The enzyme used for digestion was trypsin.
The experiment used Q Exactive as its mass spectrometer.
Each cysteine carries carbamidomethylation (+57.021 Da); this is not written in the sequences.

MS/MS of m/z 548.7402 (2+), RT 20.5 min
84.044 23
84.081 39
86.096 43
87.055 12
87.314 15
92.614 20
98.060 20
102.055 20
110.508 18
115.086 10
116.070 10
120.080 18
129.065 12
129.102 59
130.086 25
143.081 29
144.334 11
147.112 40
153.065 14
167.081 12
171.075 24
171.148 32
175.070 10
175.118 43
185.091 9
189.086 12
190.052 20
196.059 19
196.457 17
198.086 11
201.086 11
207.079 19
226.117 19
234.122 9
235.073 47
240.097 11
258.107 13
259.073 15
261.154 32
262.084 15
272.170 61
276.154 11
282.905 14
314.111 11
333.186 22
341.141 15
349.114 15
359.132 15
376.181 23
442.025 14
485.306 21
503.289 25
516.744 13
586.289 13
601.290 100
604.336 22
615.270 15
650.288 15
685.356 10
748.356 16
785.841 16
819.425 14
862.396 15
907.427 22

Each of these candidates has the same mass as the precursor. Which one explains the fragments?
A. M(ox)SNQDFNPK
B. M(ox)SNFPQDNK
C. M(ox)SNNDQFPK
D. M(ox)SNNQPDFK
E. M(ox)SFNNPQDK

Option B. For the b and y ions, the match counts are 5 for A, 8 for B, 5 for C, 5 for D and 4 for E.

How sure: near certain
Identified fragments: 84.044 (imm(Q-NH3)); 84.081 (imm(K-NH3)); 87.055 (imm(N)); 120.080 (imm(F)); 129.102 (y1-H2O); 130.086 (y1-NH3); 147.112 (y1); 171.075 (b2-CH4SO); 207.079 (a2); 235.073 (b2); 261.154 (y2); 341.141 (int(PQD)); 349.114 (b3); 376.181 (y3); 601.290 (y5); 748.356 (y6); 862.396 (y7)